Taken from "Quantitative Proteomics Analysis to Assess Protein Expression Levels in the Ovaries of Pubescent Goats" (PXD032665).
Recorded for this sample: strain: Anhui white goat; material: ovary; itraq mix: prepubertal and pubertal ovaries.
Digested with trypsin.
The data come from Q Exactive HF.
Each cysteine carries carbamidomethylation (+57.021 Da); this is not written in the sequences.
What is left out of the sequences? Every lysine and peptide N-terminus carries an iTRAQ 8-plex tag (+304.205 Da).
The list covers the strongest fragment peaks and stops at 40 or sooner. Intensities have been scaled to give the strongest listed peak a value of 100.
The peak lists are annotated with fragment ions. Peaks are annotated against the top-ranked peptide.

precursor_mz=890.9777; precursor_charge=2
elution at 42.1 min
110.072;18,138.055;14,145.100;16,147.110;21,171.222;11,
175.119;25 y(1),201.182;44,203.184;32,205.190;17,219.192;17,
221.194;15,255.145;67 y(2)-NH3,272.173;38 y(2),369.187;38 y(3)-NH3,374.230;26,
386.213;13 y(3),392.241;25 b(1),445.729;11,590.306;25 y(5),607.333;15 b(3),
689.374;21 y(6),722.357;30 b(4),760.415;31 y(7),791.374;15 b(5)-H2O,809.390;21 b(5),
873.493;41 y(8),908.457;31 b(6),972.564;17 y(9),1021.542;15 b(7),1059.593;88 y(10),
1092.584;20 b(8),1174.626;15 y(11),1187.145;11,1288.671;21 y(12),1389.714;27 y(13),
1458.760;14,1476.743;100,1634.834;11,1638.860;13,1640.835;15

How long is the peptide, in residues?
Number of residues: 14.

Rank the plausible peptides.
1. STNDSVLAVGFNPR: 99%